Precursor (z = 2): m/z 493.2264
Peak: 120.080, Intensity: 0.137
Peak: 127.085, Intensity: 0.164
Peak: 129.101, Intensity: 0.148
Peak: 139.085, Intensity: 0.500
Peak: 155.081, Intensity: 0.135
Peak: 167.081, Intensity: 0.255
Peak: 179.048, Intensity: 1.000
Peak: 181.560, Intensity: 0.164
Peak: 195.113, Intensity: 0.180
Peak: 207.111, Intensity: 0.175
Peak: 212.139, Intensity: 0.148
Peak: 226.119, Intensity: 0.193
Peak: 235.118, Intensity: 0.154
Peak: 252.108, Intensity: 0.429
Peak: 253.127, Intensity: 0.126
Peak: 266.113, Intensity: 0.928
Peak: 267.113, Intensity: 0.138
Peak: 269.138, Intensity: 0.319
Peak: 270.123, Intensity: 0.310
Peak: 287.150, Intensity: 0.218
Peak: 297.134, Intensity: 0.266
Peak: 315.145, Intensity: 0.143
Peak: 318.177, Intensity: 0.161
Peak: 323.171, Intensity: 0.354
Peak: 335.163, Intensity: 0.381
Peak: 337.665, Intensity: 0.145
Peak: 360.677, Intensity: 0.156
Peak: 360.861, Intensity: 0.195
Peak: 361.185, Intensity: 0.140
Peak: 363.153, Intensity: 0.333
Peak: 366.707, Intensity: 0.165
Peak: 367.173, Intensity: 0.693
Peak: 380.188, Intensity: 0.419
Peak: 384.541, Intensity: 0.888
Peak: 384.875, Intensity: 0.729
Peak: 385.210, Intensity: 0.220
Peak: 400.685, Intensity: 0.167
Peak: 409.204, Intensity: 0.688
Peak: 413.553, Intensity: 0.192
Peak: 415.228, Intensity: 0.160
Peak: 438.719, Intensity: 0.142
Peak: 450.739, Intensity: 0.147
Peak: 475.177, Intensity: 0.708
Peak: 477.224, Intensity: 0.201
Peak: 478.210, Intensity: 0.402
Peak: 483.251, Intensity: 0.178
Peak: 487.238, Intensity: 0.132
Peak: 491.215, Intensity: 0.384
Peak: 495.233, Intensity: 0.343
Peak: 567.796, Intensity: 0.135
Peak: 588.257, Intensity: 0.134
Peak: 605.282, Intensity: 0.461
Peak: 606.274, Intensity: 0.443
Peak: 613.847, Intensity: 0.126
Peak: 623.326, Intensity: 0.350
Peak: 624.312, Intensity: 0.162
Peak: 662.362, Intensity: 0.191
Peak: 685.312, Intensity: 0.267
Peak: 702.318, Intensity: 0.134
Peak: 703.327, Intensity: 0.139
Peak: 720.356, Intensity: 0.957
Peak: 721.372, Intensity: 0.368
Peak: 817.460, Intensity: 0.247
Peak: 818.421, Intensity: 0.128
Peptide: [-17.0265]-QGPPQQGGHP 99%
Mods: cyclisation to pyroglutamate on the N-terminus; Formula: C42H60N14O14; Calculated mass: 984.4413 Da; Mass error: -3.1 ppm; Share of listed intensity explained: 33%; Bonds covered: 5 of 9; From protein: Salivary acidic proline-rich phosphoprotein 1/2 (PRH1, P02810); Species: Homo sapiens; Order not shown by the fragments: Q1-G2, P4-Q5, H9-P10
Peak identities: 720.356 = y7 | 266.113 = b3 | 367.173 = y4 | 409.204 = y8^2 | 605.282 = PQQGGH internal | 606.274 = y6-NH3 | 252.108 = GGH internal | 478.210 = y5-NH3 | 323.171 = PPQ internal | 495.233 = y5 | 400.685 = y8-NH3^2 | 360.677 = y7^2 | 235.118 = y2-H2O | 703.327 = y7-NH3 | 253.127 = y2

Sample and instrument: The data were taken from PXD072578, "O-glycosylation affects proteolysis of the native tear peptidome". In terms of species, the sample is from Homo sapiens. Digestion enzyme: none used. Spectra were recorded on Orbitrap Eclipse using HCD fragmentation.